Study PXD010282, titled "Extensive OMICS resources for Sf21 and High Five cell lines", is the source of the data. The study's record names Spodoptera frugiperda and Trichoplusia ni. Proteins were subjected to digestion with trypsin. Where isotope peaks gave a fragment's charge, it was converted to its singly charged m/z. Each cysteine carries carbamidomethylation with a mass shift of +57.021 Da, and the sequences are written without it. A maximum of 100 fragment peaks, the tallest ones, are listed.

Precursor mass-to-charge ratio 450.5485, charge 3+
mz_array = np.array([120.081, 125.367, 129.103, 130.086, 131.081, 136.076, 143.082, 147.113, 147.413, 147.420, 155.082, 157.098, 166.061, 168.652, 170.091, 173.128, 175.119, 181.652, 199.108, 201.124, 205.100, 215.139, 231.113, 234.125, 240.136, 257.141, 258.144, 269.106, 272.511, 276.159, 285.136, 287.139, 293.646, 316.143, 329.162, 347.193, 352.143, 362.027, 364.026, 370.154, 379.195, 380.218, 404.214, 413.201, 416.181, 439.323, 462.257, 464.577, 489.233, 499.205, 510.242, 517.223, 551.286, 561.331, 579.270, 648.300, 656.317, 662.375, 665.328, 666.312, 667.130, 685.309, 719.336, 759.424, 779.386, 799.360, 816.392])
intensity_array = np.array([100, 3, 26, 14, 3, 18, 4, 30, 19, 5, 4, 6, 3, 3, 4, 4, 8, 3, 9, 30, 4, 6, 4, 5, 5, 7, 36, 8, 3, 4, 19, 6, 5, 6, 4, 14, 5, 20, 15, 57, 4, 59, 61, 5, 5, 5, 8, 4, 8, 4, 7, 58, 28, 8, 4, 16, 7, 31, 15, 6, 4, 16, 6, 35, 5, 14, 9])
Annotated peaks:
  120.081 immonium F
  404.214 y4
  517.223 b4
  370.154 b3
  258.144 y2-H2O
  147.113 y1
  551.286 y5
  129.103 y1-H2O
  285.136 internal-HF
  685.309 b6
  648.300 y6-NH3
  665.328 y6
  347.193 y3
  130.086 y1-NH3
  799.360 b7
  816.392 y8-NH3
  269.106 internal-MH
  257.141 internal-HF-CO
  719.336 y7-NH3
  352.143 b3-H2O
  205.100 a2
  276.159 y2
  499.205 b4-H2O
Best match: TMHFPANFGAEK
Probability: 99%
Modifications: none | Formula: C61H88N16O17S | Calculated monoisotopic mass: 1348.6234 Da | Mass error: +0.2 ppm | Backbone bonds with an ion: 8 of 11 | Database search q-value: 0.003 | Neutral mass: 1348.624 Da